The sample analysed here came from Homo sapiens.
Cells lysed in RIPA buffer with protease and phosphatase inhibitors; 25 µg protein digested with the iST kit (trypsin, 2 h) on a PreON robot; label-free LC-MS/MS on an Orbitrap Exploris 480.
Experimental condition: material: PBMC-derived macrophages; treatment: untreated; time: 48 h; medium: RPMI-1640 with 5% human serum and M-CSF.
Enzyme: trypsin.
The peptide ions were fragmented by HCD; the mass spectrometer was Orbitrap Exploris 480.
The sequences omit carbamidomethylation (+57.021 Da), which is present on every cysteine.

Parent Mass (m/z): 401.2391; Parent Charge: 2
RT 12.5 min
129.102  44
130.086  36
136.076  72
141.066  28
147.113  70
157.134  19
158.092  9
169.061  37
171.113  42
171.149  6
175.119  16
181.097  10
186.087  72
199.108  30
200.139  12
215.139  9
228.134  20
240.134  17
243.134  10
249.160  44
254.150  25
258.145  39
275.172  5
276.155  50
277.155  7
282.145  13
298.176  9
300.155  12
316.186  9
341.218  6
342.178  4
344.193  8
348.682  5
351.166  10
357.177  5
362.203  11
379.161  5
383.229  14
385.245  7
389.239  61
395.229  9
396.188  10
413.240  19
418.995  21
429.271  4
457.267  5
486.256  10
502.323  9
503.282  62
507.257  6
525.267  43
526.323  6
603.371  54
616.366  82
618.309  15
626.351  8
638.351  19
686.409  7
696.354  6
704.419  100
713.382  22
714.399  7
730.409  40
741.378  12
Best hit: PTTIIEK - 99%
Calculated monoisotopic mass: 800.4644 Da | Precursor error: -0.9 ppm | Cleavages seen: 6 of 6 | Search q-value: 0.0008 | Protein: Fatty acid-binding protein, heart (FABP3, P05413) | Residues: 39-45 | Species: Homo sapiens | Precursor neutral mass: 800.464 Da
Explained peaks:
129.102  44 y1-H2O+
130.086  36 y1-NH3+
136.076  72 unassigned
141.066  28 unassigned
147.113  70 y1+
157.134  19 unassigned
158.092  9 unassigned
169.061  37 unassigned
171.113  42 a2+
171.149  6 unassigned
175.119  16 unassigned
181.097  10 b2-H2O+
186.087  72 unassigned
199.108  30 b2+
200.139  12 unassigned
215.139  9 unassigned
228.134  20 unassigned
240.134  17 unassigned
243.134  10 unassigned
249.160  44 unassigned
254.150  25 unassigned
258.145  39 y2-H2O+
275.172  5 unassigned
276.155  50 y2+
277.155  7 unassigned
282.145  13 b3-H2O+
298.176  9 int. TTI-H2O
300.155  12 b3+
316.186  9 int. TTI
341.218  6 unassigned
342.178  4 unassigned
344.193  8 unassigned
348.682  5 unassigned
351.166  10 unassigned
357.177  5 unassigned
362.203  11 unassigned
379.161  5 unassigned
383.229  14 unassigned
385.245  7 a4+
389.239  61 y3+
395.229  9 b4-H2O+
396.188  10 unassigned
413.240  19 b4+
418.995  21 unassigned
429.271  4 int. TTII
457.267  5 int. TIIE
486.256  10 unassigned
502.323  9 y4+
503.282  62 unassigned
507.257  6 unassigned
525.267  43 unassigned
526.323  6 b5+
603.371  54 y5+
616.366  82 unassigned
618.309  15 unassigned
626.351  8 unassigned
638.351  19 unassigned
686.409  7 y6-H2O+
696.354  6 unassigned
704.419  100 y6+
713.382  22 unassigned
714.399  7 unassigned
730.409  40 unassigned
741.378  12 unassigned